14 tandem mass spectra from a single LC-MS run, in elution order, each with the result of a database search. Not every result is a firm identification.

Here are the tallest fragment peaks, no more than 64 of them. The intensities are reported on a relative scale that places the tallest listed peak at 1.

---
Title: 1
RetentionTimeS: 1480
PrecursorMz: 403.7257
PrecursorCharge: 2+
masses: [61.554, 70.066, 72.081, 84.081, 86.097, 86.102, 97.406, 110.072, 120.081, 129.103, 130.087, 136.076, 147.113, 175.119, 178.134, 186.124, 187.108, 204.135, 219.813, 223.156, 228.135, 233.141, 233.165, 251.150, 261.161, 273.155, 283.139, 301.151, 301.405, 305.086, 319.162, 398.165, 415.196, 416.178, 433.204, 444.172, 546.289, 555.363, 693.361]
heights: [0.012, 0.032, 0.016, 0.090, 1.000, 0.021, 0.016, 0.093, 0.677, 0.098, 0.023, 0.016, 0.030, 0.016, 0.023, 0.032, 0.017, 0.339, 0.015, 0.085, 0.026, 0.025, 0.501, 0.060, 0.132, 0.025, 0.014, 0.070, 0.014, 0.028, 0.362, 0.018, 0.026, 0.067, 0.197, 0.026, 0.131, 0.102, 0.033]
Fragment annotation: {"imm. K-NH3": 84.081, "imm. L/I": 86.097, "imm. F": 120.081, "y1-H2O": 129.103, "y1-NH3": 130.087, "y1": 147.113, "y2-H2O": 186.124, "y2-NH3": 187.108, "y2": 204.135, "internal LN": 228.135, "a2": 233.165, "b2": 261.161, "y3-H2O": 301.151, "y3": 319.162, "y4-H2O": 415.196, "y4-NH3": 416.178, "y4": 433.204, "y5": 546.289, "y6": 693.361}
Peptide candidates:
#1 LFLNN[Deamidated]GK [probable]
PTMs: deamidation on N5
Bonds covered: 6 of 6
Taxon: Sordaria macrospora

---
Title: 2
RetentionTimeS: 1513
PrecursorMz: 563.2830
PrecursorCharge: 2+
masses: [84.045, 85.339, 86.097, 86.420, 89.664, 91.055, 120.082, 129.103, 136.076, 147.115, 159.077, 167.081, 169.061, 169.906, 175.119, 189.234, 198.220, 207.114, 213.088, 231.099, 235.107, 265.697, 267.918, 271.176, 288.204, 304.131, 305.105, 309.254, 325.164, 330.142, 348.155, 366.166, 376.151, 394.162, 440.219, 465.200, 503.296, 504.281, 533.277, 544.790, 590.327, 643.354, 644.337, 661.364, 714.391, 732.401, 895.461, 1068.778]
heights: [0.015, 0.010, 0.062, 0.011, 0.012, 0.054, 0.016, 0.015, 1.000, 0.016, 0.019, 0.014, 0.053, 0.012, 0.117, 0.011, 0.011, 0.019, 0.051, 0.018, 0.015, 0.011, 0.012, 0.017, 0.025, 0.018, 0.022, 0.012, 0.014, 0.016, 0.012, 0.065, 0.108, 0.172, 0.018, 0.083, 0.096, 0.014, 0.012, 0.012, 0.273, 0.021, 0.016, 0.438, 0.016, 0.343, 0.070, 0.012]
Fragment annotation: {"imm. Q-NH3": 84.045, "imm. L/I": 86.097, "imm. Y": 136.076, "internal AS": 159.077, "y1": 175.119, "internal YA-CO": 207.114, "b2-H2O": 213.088, "b2": 231.099, "internal YA": 235.107, "y2-NH3": 271.176, "y2": 288.204, "a3": 366.166, "b3-H2O": 376.151, "b3": 394.162, "b4": 465.200, "y4": 503.296, "y5": 590.327, "y6-H2O": 643.354, "y6-NH3": 644.337, "y6": 661.364, "y7-H2O": 714.391, "y7": 732.401, "y8": 895.461}
Peptide candidates:
#1 [Formyl]-TTYAASSQIR [probable]
PTMs: formylation on the N-terminus
Bonds covered: 7 of 9
Taxon: Sordaria macrospora

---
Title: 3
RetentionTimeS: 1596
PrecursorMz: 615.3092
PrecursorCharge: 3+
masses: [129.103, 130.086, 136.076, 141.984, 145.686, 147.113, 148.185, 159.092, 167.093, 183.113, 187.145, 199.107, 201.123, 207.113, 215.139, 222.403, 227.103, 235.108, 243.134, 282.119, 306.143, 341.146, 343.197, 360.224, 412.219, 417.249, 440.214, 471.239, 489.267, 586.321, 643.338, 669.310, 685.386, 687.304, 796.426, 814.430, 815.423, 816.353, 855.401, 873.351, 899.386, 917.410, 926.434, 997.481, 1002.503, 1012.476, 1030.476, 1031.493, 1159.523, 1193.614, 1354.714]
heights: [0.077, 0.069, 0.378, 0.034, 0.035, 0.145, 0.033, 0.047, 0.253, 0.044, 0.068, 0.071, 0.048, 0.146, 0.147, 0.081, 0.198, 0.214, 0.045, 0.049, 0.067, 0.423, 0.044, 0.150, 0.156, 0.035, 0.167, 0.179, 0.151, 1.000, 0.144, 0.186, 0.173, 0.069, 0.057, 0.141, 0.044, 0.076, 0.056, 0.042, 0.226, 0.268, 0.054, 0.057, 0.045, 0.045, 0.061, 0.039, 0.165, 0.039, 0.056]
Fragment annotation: {"y1-H2O": 129.103, "y1-NH3": 130.086, "imm. Y": 136.076, "y1": 147.113, "internal TL-CO": 187.145, "internal PE-CO": 199.107, "internal TL": 215.139, "internal PE": 227.103, "internal LE": 243.134, "internal H[Carbamidomethyl]S": 282.119, "internal PEN": 341.146, "y6²⁺": 343.197, "y3": 360.224, "internal VPEN": 440.214, "b3": 471.239, "y4": 489.267, "y5": 586.321, "y6": 685.386, "b5": 687.304, "y7-H2O": 796.426, "y7": 814.430, "b6": 816.353, "b7-H2O": 899.386, "b7": 917.410, "b8-H2O": 1012.476, "b8": 1030.476, "b9": 1159.523}
Peptide candidates:
#1 YIH[Carbamidomethyl]SEETLEVPENVK [uncertain]
#2 [Carbamidomethyl]-YIHSEETLEVPENVK [outside chance]
Localization is not certain.

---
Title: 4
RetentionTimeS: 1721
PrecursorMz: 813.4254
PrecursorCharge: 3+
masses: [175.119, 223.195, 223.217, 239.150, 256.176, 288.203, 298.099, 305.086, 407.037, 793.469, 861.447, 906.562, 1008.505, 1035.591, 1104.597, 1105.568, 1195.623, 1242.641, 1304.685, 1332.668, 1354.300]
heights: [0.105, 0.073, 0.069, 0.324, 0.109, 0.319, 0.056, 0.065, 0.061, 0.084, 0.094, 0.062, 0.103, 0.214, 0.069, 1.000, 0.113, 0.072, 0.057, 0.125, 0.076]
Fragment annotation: {"y1": 175.119, "b2-NH3": 239.150, "b2": 256.176, "y2": 288.203, "internal C[Carbamidomethyl]H": 298.099, "b7": 793.469, "y7": 861.447, "b8": 906.562, "y8": 1008.505, "b9": 1035.591, "y9": 1105.568, "b10": 1195.623, "y10": 1242.641, "a11": 1304.685, "b11": 1332.668}
Peptide candidates:
#1 VRPVVNQIEC[Carbamidomethyl]HPFNTQTEIR picked at isotope +1 [secure]
PTMs: carbamidomethylation on C10
Bonds covered: 10 of 19
Taxon: Sordaria macrospora

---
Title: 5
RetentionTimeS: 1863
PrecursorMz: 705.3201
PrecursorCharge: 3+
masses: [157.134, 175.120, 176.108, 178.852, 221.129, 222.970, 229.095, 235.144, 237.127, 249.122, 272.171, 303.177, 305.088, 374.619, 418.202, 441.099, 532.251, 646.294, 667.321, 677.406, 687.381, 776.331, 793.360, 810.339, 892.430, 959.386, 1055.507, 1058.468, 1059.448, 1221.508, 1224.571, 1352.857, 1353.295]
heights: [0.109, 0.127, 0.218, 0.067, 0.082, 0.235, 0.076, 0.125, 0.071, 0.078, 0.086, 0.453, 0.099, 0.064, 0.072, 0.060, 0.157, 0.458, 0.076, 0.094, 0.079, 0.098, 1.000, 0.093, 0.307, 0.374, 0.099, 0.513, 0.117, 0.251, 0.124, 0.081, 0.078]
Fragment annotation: {"y1": 175.120, "a2": 221.129, "internal NN": 229.095, "b2": 249.122, "y3": 303.177, "y4": 418.202, "y5": 532.251, "y6": 646.294, "y7-NH3": 776.331, "y7": 793.360, "y8": 892.430, "b10": 959.386, "y9": 1055.507, "b11": 1058.468, "b12": 1221.508}
Peptide candidates:
#1 FTASGHEN[Deamidated]GGVYVFNNDAGR picked at isotope +1 [probable]
PTMs: deamidation on N8
Bonds covered: 10 of 19

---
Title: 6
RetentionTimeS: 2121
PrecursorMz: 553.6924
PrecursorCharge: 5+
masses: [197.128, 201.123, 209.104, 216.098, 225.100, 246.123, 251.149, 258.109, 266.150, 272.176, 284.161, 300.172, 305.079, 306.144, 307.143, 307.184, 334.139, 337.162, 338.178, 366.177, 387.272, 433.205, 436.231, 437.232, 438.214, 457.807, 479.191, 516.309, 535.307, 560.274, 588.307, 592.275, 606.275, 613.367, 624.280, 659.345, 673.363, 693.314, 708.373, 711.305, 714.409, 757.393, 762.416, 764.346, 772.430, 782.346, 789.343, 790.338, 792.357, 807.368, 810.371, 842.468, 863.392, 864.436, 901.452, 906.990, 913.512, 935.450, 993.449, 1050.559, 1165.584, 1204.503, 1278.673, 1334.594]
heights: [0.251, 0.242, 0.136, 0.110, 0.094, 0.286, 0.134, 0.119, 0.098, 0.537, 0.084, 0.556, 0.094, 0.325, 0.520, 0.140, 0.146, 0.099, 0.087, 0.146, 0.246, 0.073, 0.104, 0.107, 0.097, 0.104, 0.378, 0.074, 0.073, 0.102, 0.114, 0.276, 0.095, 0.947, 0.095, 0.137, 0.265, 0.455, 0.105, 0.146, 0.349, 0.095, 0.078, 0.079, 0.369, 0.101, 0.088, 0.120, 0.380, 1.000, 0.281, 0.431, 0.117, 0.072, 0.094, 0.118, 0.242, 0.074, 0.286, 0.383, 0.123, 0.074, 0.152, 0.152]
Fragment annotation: {"internal SVP-H2O": 266.150, "internal SVP": 284.161, "y5²⁺": 307.184, "internal HAQ": 337.162, "internal SLH": 338.178, "internal HLD": 366.177, "y3": 387.272, "y4": 516.309, "y5": 613.367, "y12²⁺": 708.373, "y6": 714.409, "y7": 842.468, "y8": 913.512, "y9": 1050.559, "y10": 1165.584, "y11": 1278.673}
Peptide candidates:
#1 AAADAAHSASVPVSLHLDHAQTPELVR picked at isotope +1 [probable]
PTMs: none
Bonds covered: 10 of 26
Taxon: Sordaria macrospora

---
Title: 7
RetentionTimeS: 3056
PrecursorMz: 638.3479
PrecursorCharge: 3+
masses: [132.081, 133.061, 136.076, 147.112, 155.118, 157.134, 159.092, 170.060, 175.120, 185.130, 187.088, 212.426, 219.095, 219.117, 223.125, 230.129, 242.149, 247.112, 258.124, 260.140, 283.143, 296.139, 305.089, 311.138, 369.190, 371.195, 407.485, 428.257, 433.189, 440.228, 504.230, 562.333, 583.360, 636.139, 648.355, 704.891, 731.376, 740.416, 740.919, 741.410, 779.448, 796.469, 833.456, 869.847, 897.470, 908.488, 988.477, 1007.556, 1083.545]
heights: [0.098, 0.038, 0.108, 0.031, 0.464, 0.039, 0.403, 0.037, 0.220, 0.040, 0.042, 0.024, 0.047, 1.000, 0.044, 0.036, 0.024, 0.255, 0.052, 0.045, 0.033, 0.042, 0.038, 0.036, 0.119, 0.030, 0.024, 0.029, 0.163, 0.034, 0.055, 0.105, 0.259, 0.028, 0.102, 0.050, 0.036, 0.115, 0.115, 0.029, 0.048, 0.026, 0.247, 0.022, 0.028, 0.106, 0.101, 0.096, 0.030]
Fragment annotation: {"imm. W": 159.092, "y1": 175.120, "a2": 219.117, "internal WA-CO": 230.129, "internal AIG": 242.149, "b2": 247.112, "internal WA": 258.124, "b3-CH4SO": 369.190, "b3": 433.189, "b4-CH4SO": 440.228, "b4": 504.230, "y10²⁺": 562.333, "y5": 583.360, "y12²⁺": 648.355, "y13²⁺": 704.891, "y14²⁺": 740.416, "y14²⁺+i": 740.919, "y7-NH3": 779.448, "y7": 796.469, "y15²⁺": 833.456, "y8-NH3": 908.488, "y9-NH3": 1007.556}
Peptide candidates:
#1 M[Oxidation]VWAIGDVVEGRPPLTR picked at isotope +1 [secure]
PTMs: oxidation on M1
Bonds covered: 8 of 16
Taxon: Sordaria macrospora

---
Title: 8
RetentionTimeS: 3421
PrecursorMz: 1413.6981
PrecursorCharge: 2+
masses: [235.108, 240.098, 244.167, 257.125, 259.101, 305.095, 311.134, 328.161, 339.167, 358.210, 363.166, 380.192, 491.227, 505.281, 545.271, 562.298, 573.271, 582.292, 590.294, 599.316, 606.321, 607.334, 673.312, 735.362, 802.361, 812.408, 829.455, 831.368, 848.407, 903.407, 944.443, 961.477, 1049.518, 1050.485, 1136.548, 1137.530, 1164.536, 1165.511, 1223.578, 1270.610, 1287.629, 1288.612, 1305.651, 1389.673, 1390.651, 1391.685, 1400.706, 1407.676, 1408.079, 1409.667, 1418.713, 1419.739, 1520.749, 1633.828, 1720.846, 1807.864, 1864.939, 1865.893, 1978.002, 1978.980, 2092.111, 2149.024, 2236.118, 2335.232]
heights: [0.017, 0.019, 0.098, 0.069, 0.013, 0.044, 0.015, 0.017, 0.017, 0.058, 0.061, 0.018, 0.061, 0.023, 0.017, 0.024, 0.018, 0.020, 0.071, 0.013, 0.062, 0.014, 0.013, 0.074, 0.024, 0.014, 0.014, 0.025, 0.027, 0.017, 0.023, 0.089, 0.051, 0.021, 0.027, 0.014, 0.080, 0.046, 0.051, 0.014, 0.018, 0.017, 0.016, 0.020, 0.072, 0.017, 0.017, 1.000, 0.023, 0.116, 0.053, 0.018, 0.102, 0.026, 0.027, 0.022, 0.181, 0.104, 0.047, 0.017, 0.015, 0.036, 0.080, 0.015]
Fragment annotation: {"b2": 235.108, "y2": 244.167, "internal QQ": 257.125, "internal SGN": 259.101, "internal AQQ": 328.161, "y3": 358.210, "b3": 363.166, "b4": 491.227, "y4": 505.281, "a5": 562.298, "b5-NH3": 573.271, "b5": 590.294, "y5": 606.321, "y6": 735.362, "b8-NH3": 831.368, "b9-NH3": 944.443, "b9": 961.477, "y10": 1049.518, "y11": 1136.548, "y12": 1223.578, "b13-H2O": 1287.629, "b13-NH3": 1288.612, "b13": 1305.651, "y14-H2O": 1389.673, "y14-NH3": 1390.651, "b14-H2O": 1400.706, "y14": 1407.676, "b14": 1418.713, "y15": 1520.749, "y16": 1633.828, "y17": 1720.846, "y19": 1864.939, "y20": 1978.002, "y23": 2236.118}
Peptide candidates:
#1 YAQQVSGNIGSSLIPSSSSGGIETFNPK picked at isotope +1 [secure]
PTMs: none
Bonds covered: 18 of 27
Taxon: Sordaria macrospora

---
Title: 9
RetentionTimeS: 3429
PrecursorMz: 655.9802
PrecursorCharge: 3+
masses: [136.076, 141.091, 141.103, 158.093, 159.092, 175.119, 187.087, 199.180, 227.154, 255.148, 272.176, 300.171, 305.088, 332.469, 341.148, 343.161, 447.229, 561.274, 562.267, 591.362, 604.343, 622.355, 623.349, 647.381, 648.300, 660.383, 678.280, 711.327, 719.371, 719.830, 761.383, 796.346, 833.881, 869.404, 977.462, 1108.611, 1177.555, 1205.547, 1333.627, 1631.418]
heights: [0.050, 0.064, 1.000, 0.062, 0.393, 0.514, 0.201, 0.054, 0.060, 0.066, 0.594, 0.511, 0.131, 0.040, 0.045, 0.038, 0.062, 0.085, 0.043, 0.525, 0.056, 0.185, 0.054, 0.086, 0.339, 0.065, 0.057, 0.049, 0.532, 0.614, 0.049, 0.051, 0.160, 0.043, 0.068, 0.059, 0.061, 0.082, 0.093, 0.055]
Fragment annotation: {"y1-NH3": 158.093, "imm. W": 159.092, "y1": 175.119, "a2": 272.176, "b2": 300.171, "y4": 447.229, "y5": 561.274, "y6": 648.300, "y13-NH3²⁺": 711.327, "y13²⁺": 719.830, "y7": 761.383, "y15²⁺": 833.881, "y9": 977.462, "a10": 1177.555, "b10": 1205.547}
Peptide candidates:
#1 IWLDPNEVSEISNANSR, carrying a sodium ion in place of a proton (+21.982 Da) at an undetermined site [probable]
Taxon: Sordaria macrospora

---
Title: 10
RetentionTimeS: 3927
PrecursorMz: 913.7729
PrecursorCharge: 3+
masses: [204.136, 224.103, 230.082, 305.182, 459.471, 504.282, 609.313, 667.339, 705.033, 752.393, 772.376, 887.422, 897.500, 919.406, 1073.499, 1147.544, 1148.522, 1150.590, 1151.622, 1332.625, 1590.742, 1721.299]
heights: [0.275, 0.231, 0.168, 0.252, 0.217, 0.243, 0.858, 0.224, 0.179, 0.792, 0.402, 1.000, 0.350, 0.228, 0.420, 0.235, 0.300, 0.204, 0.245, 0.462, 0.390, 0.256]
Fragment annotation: {"y2": 204.136, "y3": 305.182, "y6": 504.282, "b6": 609.313, "y7": 667.339, "b7": 772.376, "y9": 887.422, "b8": 919.406, "y10": 1073.499, "b10": 1147.544, "y12-NH3": 1332.625, "y15": 1590.742}
Peptide candidates:
#1 HGGPFLYM[Oxidation]VEPSGLYWGYYGAATGK picked at isotope +2 [probable]
PTMs: oxidation on M8
Bonds covered: 10 of 24
Taxon: Sordaria macrospora

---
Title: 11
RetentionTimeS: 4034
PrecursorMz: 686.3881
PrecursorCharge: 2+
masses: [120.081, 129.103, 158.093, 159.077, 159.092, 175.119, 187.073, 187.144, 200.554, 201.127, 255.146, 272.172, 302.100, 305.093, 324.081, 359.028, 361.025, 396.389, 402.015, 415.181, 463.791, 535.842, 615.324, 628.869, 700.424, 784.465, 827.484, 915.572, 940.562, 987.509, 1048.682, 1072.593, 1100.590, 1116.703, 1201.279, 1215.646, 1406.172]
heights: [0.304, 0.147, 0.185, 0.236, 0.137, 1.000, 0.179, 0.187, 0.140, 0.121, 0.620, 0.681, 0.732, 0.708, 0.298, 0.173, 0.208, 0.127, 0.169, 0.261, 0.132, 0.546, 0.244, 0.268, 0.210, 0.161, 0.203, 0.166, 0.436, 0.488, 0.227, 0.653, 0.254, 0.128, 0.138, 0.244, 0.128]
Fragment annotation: {"y1-NH3": 158.093, "a2": 159.077, "y1": 175.119, "b2": 187.073, "y2-NH3": 255.146, "y2": 272.172, "b3": 324.081, "y12²⁺": 628.869, "b10": 987.509, "y10": 1048.682, "a11": 1072.593, "b11": 1100.590}
Peptide candidates:
#1 DADIIVIPAGIPR and a sodium ion in place of a proton (+21.982 Da), position not fixed by the fragments [uncertain]
#2 KREQVVSLQER [outside chance]
The evidence is split between these peptides.

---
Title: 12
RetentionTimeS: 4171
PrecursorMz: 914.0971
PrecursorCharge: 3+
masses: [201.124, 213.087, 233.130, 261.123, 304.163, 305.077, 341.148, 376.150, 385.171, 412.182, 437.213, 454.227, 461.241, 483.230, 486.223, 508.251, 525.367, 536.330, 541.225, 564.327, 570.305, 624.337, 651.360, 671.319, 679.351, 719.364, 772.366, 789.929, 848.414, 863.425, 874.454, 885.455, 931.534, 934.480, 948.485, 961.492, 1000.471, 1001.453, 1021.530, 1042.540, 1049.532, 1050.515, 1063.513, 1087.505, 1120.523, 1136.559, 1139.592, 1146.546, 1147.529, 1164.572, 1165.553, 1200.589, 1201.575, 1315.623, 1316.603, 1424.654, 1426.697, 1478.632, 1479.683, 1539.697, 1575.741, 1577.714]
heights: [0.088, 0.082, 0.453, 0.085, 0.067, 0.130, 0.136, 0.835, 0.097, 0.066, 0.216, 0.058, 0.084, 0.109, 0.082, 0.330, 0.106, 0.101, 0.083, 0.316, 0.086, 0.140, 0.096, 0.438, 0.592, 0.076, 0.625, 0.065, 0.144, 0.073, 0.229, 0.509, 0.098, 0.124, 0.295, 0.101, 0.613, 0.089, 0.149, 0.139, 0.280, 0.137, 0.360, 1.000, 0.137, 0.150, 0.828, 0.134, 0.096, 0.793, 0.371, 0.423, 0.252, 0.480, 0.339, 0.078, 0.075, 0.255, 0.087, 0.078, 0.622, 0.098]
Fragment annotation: {"internal LS": 201.124, "b2": 213.087, "internal PY-CO": 233.130, "internal PY": 261.123, "internal PYD": 376.150, "internal PSAE": 385.171, "y3": 437.213, "b4": 483.230, "internal PSAET": 486.223, "y4": 508.251, "internal PNRPV": 564.327, "a6": 651.360, "y5": 671.319, "b6": 679.351, "y6": 772.366, "b8": 863.425, "y7": 885.455, "b9": 934.480, "y8": 1000.471, "b10": 1063.513, "y9": 1087.505, "y20-NH3²⁺": 1120.523, "b11-H2O": 1146.546, "b11-NH3": 1147.529, "b11": 1164.572, "y10": 1200.589, "y11": 1315.623, "b13": 1424.654, "b14": 1539.697, "y13": 1575.741}
Peptide candidates:
#1 DPNRPVPSAETPYDLSDLTYAFDR picked at isotope +1 [probable]
PTMs: none
Bonds covered: 16 of 23
Taxon: Sordaria macrospora

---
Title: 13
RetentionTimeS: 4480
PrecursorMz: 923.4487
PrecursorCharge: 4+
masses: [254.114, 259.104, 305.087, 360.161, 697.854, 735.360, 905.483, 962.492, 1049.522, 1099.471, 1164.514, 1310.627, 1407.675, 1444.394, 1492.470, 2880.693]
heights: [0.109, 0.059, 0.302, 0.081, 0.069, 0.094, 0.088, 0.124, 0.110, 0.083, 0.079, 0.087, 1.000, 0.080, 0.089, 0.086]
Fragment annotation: {"internal SGN": 259.104, "b3": 360.161, "y6": 735.360, "y8": 905.483, "y9": 962.492, "y10": 1049.522, "b9": 1099.471, "y13": 1310.627, "y14": 1407.675}
Peptide candidates:
#1 MLDDFDKYAQQVSGNIGSSLIPSSSSGGIETFNPK picked at isotope +1 [uncertain]
#2 MLDDFDKYAQQVSGN[Deamidated]IGSSLIPSSSSGGIETFNPK [outside chance]
The extra dalton could be deamidation or an isotope peak.

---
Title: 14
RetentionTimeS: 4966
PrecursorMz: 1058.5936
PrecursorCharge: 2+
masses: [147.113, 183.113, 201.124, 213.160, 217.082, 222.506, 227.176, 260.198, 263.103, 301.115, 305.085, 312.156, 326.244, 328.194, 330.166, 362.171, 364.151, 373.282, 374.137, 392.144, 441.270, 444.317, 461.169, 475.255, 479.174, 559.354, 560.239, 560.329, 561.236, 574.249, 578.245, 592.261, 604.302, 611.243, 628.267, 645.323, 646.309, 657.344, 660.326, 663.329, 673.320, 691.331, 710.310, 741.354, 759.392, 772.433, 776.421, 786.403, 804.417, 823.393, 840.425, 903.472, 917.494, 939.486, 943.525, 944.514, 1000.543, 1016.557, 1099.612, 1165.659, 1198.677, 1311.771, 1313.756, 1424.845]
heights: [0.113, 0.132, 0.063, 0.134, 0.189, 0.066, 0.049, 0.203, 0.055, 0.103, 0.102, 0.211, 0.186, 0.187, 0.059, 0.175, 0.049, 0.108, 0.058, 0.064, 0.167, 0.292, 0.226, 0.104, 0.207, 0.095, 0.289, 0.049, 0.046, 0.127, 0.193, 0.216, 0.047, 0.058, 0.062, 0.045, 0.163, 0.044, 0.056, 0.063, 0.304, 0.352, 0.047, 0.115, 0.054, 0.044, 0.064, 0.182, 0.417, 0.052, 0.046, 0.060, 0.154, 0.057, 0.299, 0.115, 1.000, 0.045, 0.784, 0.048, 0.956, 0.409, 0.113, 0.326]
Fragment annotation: {"y1": 147.113, "b2-H2O": 183.113, "b2": 201.124, "internal VL": 213.160, "internal SE": 217.082, "internal LI": 227.176, "y2": 260.198, "internal FD": 263.103, "internal NDA": 301.115, "b3-H2O": 312.156, "internal VLI": 326.244, "b3": 330.166, "internal FDV": 362.171, "internal SEF": 364.151, "y3": 373.282, "internal EFD-H2O": 374.137, "internal EFD": 392.144, "internal DVLI": 441.270, "y4": 444.317, "internal FDVL": 475.255, "y5": 559.354, "b5-H2O": 574.249, "b5": 592.261, "b6-H2O": 673.320, "b6": 691.331, "a7": 776.421, "b7-H2O": 786.403, "b7": 804.417, "b8": 917.494, "y9": 943.525, "y10": 1000.543, "b9": 1016.557, "y11": 1099.612, "y12": 1198.677, "y13": 1311.771, "y14": 1424.845}
Peptide candidates:
#1 LSEFDVLIVVGGNVNDAILK picked at isotope +1 [secure]
PTMs: none
Bonds covered: 14 of 19
Taxon: Sordaria macrospora

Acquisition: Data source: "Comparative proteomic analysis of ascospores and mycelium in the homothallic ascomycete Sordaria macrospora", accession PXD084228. The material is from Sordaria macrospora. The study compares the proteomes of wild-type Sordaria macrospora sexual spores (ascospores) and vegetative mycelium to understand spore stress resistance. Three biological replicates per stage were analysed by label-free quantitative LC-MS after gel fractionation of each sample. Mycelium (liquid SWG, 4 days) or ascospores (solid SWG, 9-12 days) ground in liquid nitrogen, lysed; 12% SDS-PAGE lanes cut into 6 slices, in-gel digestion, C18 STAGE tips; nanoLC C18 on Q Exactive HF, data-dependent top-10 HCD. The peptides result from digestion with trypsin. The instrument was Q Exactive HF, and the fragmentation method was HCD.